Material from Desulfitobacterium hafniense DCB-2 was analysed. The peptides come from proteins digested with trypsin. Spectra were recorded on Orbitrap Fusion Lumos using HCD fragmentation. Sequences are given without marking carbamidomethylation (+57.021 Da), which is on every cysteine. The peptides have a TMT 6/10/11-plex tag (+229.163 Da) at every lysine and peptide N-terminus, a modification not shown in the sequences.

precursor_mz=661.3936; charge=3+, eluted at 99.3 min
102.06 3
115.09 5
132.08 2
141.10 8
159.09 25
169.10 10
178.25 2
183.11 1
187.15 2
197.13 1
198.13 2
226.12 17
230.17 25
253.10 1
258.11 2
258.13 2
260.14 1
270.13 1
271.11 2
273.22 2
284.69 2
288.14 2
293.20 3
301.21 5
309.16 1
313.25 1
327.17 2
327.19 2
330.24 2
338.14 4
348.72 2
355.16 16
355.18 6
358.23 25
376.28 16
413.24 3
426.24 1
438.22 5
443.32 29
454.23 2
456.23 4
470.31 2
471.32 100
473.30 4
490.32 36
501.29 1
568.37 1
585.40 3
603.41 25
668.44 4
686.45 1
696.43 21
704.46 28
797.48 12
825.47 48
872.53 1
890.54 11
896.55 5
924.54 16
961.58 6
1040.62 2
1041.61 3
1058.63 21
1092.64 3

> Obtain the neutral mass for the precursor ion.
From (m/z − 1.00728) × 3 we get 1981.159 Da.

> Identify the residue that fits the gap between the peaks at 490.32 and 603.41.
Between the peaks lies a gap of 113.09, matching leucine or isoleucine (L/I), for which the residue mass is 113.08.

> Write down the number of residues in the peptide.
14 amino acid residues.

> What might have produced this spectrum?
AGIPQEVPAWTLNK
Probability correct: 0.99

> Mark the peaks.
y1 +K (376.28), y2 +N (490.32), y3 +L (603.41), y4 +T (704.46), y5 +W (890.54), y6 +A (961.58), y7 +P (1058.63), b1 +A (301.21), b2 +G (358.23), b3 +I (471.32), b4 +P (568.37), b5 +Q (696.43), b6 +E (825.47), b7 +V (924.54), b9 +PA (1092.64), y2-NH3 (473.30), y3-H2O (585.40), y4-H2O (686.45), y5-H2O (872.53), y7-H2O (1040.62), y7-NH3 (1041.61), a1 (273.22), a2 (330.24), a3 (443.32), a5 (668.44), a6 (797.48), a7 (896.55), int. PA-CO (141.10), int. PA (169.10), int. VP (197.13), int. PQ-CO (198.13), int. PQ (226.12), int. QE (258.11), int. AW (258.13), int. WT-CO (260.14), int. WT-H2O (270.13), int. WT (288.14), int. PQE (355.16), int. PAW (355.18), int. PQEV (454.23), int. PAWT (456.23), imm(E) (102.06), imm(W) (159.09), cleaved tag (230.17)

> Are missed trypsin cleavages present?
No missed sites.

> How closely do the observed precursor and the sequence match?
The calculated m/z is 661.3874, so the error is +9.4 ppm.

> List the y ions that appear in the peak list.
y1, y2, y3, y4, y5, y6 and y7.